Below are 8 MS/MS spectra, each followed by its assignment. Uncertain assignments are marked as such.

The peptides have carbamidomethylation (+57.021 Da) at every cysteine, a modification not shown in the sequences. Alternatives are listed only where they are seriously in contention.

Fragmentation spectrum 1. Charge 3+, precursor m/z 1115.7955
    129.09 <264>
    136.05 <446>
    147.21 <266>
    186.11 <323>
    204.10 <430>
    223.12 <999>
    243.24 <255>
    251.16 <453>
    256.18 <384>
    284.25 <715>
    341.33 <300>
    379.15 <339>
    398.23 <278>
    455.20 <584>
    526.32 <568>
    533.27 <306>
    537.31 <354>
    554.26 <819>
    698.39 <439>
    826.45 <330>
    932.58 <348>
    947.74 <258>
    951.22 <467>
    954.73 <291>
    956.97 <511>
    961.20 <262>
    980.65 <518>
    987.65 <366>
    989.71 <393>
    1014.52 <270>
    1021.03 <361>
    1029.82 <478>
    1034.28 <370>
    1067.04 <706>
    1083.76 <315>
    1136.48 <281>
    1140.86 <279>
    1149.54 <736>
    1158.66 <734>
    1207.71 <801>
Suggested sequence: no confident match

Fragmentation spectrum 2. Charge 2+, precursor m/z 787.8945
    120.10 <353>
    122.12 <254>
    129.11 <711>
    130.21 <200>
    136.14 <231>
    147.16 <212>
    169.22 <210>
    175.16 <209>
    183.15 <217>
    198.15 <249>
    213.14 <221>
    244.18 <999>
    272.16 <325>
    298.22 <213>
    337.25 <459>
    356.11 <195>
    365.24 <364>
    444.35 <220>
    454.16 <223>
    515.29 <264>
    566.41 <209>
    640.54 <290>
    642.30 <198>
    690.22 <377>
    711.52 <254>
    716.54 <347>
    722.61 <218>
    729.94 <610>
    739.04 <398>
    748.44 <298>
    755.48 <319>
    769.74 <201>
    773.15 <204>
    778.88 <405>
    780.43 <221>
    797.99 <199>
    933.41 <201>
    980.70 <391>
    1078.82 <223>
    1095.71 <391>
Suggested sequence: not identified

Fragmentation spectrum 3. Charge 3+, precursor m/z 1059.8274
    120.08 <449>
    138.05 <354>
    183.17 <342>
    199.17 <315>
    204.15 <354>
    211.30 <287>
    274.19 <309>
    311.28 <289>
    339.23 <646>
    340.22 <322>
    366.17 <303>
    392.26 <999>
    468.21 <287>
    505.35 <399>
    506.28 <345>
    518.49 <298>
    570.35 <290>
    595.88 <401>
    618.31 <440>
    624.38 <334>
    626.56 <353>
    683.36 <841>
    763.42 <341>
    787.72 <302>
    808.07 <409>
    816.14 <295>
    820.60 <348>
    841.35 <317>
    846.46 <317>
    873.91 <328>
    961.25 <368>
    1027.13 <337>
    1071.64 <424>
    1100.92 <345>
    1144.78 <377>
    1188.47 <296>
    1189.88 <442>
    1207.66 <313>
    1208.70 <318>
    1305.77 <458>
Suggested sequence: unassigned

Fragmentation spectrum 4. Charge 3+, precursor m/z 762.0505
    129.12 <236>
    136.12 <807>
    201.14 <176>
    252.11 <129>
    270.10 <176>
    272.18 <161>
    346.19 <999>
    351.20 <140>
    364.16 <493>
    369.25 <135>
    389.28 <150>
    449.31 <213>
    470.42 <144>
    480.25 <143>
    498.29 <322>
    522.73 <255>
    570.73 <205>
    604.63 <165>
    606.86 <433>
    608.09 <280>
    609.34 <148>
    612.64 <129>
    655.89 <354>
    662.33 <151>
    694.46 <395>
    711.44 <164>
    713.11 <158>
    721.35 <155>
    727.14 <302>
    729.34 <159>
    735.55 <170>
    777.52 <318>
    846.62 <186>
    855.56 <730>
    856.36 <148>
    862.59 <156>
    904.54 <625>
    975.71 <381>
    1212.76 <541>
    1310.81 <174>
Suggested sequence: LSYLPATVEPAS[+79.9663]PTPAHSLPR
Assignment confidence: probable, 95%
Fragment assignments: 346.19 -> b(3)-H2O; 136.12 -> imm Y; 855.56 -> y(17)-H3PO4(2+) or y(16)(2+); 904.54 -> y(17)(2+); 1212.76 -> y(12)-H3PO4; 364.16 -> b(3); 975.71 -> y(9); 777.52 -> y(7); 522.73 -> y(10)-H3PO4(2+); 449.31 -> a(4); 201.14 -> b(2); 1310.81 -> y(12); 711.44 -> y(13)-H2O(2+); 272.18 -> y(2); 721.35 -> y(14)-H3PO4(2+); 662.33 -> y(6)-H2O; 389.28 -> y(7)(2+); 609.34 -> y(5)

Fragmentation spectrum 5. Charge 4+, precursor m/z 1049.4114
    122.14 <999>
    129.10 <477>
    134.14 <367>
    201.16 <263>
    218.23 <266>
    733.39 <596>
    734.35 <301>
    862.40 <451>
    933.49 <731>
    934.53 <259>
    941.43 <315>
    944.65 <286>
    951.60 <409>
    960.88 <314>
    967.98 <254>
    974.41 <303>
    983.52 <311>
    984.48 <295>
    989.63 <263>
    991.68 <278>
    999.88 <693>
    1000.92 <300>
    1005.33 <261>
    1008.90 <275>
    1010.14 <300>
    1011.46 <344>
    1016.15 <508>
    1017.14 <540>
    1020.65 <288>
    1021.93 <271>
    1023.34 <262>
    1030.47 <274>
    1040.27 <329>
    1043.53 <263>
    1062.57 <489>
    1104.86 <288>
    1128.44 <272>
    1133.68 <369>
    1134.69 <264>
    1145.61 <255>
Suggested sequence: unassigned

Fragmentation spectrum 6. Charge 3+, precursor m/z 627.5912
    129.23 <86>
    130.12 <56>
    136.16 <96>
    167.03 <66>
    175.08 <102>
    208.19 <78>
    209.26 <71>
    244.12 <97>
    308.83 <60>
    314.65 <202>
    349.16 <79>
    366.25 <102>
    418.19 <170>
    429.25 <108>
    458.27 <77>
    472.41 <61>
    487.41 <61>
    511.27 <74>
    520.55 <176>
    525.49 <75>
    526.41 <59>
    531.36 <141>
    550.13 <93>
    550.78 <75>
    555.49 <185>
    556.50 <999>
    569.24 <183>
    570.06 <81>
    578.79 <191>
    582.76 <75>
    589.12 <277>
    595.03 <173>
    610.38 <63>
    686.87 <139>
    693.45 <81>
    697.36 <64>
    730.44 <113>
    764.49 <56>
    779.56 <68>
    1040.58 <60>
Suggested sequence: QPS[+79.9663]PSHDGSLS[+79.9663]PLQDR
Assignment confidence: favoured, 70%
Could also be: QPSPS[+79.9663]HDGSLS[+79.9663]PLQDR (outside chance, 20%)
Fragment assignments under the best match: 314.65 -> y(5)(2+); 595.03 -> prec-H3PO4(3+); 418.19 -> y(3); 531.36 -> y(4); 175.08 -> y(1); 366.25 -> b(7)-H3PO4(2+); 349.16 -> y(6)-H3PO4(2+); 208.19 -> b(2)-H2O; 779.56 -> y(14)-H3PO4(2+); 697.36 -> y(6)-H3PO4; 610.38 -> y(5)-H2O; 487.41 -> b(9)(2+); 308.83 -> b(6)-H3PO4(2+)

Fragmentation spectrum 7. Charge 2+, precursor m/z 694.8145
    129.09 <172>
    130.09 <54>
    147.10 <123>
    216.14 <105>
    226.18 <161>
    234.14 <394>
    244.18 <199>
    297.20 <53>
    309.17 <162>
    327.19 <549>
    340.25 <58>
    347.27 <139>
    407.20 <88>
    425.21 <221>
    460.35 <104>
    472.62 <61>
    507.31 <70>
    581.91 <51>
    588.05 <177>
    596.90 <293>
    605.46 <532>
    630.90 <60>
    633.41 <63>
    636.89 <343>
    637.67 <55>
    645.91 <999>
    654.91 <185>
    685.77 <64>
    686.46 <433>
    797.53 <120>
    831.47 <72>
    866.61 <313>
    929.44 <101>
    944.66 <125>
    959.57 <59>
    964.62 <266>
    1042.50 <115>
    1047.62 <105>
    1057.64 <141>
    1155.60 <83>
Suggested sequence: unknown

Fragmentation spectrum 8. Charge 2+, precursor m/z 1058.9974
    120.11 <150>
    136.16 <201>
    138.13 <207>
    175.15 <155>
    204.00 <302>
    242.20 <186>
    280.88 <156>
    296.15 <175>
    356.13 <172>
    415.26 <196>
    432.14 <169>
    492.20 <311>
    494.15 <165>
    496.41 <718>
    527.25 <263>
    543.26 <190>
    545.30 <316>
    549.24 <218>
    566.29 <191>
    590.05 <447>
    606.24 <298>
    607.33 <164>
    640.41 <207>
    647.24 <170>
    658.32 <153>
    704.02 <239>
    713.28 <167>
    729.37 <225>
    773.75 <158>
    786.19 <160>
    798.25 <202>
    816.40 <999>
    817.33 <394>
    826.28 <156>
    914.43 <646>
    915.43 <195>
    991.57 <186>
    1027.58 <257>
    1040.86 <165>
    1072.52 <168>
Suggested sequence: none found

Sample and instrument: The material is from Homo sapiens. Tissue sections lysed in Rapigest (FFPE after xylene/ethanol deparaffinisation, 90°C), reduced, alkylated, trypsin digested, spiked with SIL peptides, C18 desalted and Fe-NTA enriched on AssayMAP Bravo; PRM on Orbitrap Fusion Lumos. Recorded on Orbitrap Fusion Lumos. Expect fragment mass errors of up to 0.5 m/z.